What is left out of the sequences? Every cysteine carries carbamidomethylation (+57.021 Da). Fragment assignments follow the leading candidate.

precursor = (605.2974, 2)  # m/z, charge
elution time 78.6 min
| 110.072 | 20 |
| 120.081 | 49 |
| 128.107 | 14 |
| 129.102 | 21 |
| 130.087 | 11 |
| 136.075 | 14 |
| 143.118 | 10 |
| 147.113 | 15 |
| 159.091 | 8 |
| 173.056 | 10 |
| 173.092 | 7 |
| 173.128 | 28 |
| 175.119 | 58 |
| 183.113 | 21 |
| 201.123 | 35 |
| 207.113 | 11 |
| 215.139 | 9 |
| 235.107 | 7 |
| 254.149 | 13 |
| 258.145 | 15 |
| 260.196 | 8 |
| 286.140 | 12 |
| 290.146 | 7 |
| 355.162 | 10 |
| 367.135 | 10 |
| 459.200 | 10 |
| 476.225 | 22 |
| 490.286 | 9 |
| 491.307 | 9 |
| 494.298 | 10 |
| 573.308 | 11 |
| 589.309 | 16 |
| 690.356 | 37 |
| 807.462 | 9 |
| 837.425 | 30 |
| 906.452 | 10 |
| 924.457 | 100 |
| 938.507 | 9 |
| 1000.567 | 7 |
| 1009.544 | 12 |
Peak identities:
175.119 → y1 +R
290.146 → y2 +D
476.225 → y3 +W
589.309 → y4 +I
690.356 → y5 +T
837.425 → y6 +F
924.457 → y7 +S
173.056 → b2 +N(+0.98)G
286.140 → b3 +I
459.200 → y3-NH3
906.452 → y7-H2O
355.162 → b4-H2O
258.145 → a3
173.128 → int. IS-CO
183.113 → int. IS-H2O
201.123 → int. IS
207.113 → int. SF-CO
215.139 → int. TI
235.107 → int. SF
120.081 → F immonium
159.091 → W immonium
Rank 1: N(+0.98)GISFTIWDR
ID confidence: very high, 98%
Modified residues: deamidation on N1 | Chemical formula: C55H80N14O17 | Calculated monoisotopic mass: 1208.5826 Da | Mass error: -1.9 ppm | From protein: Ubiquitin-like modifier-activating enzyme 6 (UBA6, A0AVT1) | Position in protein: 948-957 | Species: Homo sapiens | Order not fixed by the main ion series: N1-G2

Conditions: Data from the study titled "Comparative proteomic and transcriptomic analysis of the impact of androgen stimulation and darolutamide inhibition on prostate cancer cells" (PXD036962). The sample was prepared from Homo sapiens. The sample: strain: VCaP; material: prostate cancer cell line. Protein digestion was performed with trypsin. The mass spectrometer used was Q Exactive Plus, with HCD as the fragmentation method.